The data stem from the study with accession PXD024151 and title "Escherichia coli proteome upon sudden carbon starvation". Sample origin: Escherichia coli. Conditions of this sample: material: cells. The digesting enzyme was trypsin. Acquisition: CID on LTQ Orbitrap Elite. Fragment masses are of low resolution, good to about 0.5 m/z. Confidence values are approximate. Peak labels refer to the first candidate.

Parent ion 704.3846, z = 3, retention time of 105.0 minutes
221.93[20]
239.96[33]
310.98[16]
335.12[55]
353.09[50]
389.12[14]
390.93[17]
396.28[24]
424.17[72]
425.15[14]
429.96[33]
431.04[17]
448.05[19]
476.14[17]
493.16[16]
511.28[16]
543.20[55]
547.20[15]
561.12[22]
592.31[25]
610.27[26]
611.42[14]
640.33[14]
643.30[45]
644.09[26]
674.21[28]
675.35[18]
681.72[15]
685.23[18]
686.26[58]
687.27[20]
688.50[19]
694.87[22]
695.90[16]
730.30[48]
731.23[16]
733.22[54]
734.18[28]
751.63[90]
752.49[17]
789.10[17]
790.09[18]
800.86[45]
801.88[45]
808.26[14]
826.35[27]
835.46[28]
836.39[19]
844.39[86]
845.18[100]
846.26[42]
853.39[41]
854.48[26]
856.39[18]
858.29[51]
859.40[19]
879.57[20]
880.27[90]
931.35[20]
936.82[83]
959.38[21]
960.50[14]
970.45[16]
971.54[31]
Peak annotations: 239.96 b2, 335.12 b3-18, 353.09 b3, 389.12 y3, 424.17 b4, 425.15 b4+i, 493.16 b5-18, 511.28 b5, 543.20 y9^2, 610.27 b6, 643.30 y11^2, 730.30 y6, 731.23 y6+i, 751.63 y13^2, 800.86 y14^2, 826.35 b8, 844.39 y15^2, 858.29 y7, 859.40 y7+i, 880.27 y16^2, 936.82 y17^2, 971.54 y8
What it could be:
1) (-17.03)-QKLASVTDAENIKNQVLEK: firm
Formula: C91H155N25O32; Theoretical neutral mass: 2110.1270 Da; Precursor error: +2.4 ppm; Bond coverage: 11 of 18; Source protein: Uncharacterized protein YjjA (yjjA, P18390); Protein positions: 85-103; Taxon: Escherichia coli; Order not fixed by the main ion series: Q1-K2, T7-D8, A9-E10, N14-V16, L17-K19